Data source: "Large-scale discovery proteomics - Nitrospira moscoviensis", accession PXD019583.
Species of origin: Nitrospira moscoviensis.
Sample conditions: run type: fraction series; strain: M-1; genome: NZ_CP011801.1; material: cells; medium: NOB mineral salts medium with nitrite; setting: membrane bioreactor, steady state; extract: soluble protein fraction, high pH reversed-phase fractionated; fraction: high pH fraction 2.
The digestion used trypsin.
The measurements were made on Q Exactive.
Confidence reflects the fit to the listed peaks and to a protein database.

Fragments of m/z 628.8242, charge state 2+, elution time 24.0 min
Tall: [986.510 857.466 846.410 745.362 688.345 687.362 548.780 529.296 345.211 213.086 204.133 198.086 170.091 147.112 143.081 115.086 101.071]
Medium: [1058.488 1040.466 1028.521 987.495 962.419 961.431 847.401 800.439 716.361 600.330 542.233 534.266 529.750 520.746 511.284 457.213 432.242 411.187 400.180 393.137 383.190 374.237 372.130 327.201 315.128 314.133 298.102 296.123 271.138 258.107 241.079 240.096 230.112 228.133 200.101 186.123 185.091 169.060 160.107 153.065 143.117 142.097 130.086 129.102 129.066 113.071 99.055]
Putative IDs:
  AAQEGISAPSPTK [secure]
Mods: none
Formula: C53H89N15O20
Theoretical neutral mass: 1255.6408 Da
Precursor mass error: -5.6 ppm
Intensity explained: 46%
Cleavages seen: 10 of 12
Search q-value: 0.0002
From protein: Uncharacterized protein (NITMOv2_0580, A0A0K2G7S0)
Protein positions: 75-87
Taxon: Nitrospira moscoviensis
Neutral mass: 1255.634 Da
Marked peaks:
101.071	immonium Q
115.086	a(2)
129.102	y(1)-18
130.086	y(1)-17
143.081	b(2)
147.112	y(1)
271.138	b(3)
315.128	internal QEG
327.201	y(3)-18
345.211	y(3)
383.190	internal PSPT
400.180	b(4)
432.242	y(4)
511.284	y(5)-18
529.296	y(5)
548.780	y(11)-18(2+)
600.330	y(6)
687.362	y(7)
800.439	y(8)
857.466	y(9)
986.510	y(10)